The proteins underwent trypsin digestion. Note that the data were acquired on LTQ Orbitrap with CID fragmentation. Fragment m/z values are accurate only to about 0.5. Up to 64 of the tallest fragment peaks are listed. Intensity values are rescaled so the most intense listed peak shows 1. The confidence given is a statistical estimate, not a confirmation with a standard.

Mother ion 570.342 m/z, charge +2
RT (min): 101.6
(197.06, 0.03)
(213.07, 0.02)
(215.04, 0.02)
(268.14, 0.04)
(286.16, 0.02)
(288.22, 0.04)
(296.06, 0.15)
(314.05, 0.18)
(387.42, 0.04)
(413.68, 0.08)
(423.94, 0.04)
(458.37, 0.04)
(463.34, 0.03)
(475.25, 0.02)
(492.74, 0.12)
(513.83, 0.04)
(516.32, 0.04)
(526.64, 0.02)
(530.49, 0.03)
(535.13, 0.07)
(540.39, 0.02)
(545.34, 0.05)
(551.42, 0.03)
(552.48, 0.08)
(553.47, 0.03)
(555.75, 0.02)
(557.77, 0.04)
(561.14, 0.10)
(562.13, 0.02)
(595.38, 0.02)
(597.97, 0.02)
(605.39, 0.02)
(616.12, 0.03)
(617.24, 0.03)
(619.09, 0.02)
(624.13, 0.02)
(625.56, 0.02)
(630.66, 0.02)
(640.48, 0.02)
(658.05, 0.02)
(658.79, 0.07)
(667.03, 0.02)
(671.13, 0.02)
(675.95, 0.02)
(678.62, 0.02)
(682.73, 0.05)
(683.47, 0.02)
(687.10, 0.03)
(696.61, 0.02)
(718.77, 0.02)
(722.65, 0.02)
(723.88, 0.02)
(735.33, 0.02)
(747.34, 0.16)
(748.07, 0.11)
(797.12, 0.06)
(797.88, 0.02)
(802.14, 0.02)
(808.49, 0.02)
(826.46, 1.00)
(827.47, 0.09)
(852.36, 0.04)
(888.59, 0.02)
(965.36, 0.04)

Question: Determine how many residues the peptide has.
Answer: It has 11 residues.

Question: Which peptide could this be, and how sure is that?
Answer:
* (ac)-ATVPLASAVLR, very high, 99%

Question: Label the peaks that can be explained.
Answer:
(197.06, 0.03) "b2-H2O"
(213.07, 0.02) "?"
(215.04, 0.02) "?"
(268.14, 0.04) "?"
(286.16, 0.02) "?"
(288.22, 0.04) "y2"
(296.06, 0.15) "b3-H2O"
(314.05, 0.18) "b3"
(387.42, 0.04) "y3"
(413.68, 0.08) "y8++"
(423.94, 0.04) "?"
(458.37, 0.04) "y4"
(463.34, 0.03) "y9++"
(475.25, 0.02) "?"
(492.74, 0.12) "?"
(513.83, 0.04) "y10++"
(516.32, 0.04) "?"
(526.64, 0.02) "?"
(530.49, 0.03) "?"
(535.13, 0.07) "?"
(540.39, 0.02) "?"
(545.34, 0.05) "y5"
(551.42, 0.03) "?"
(552.48, 0.08) "?"
(553.47, 0.03) "?"
(555.75, 0.02) "?"
(557.77, 0.04) "?"
(561.14, 0.10) "p-H2O++"
(562.13, 0.02) "?"
(595.38, 0.02) "b6"
(597.97, 0.02) "?"
(605.39, 0.02) "?"
(616.12, 0.03) "?"
(617.24, 0.03) "?"
(619.09, 0.02) "?"
(624.13, 0.02) "?"
(625.56, 0.02) "?"
(630.66, 0.02) "?"
(640.48, 0.02) "?"
(658.05, 0.02) "?"
(658.79, 0.07) "?"
(667.03, 0.02) "?"
(671.13, 0.02) "?"
(675.95, 0.02) "?"
(678.62, 0.02) "?"
(682.73, 0.05) "?"
(683.47, 0.02) "?"
(687.10, 0.03) "?"
(696.61, 0.02) "?"
(718.77, 0.02) "?"
(722.65, 0.02) "?"
(723.88, 0.02) "?"
(735.33, 0.02) "b8-H2O"
(747.34, 0.16) "?"
(748.07, 0.11) "?"
(797.12, 0.06) "?"
(797.88, 0.02) "?"
(802.14, 0.02) "?"
(808.49, 0.02) "y8-H2O"
(826.46, 1.00) "y8"
(827.47, 0.09) "y8 13C"
(852.36, 0.04) "b9"
(888.59, 0.02) "?"
(965.36, 0.04) "?"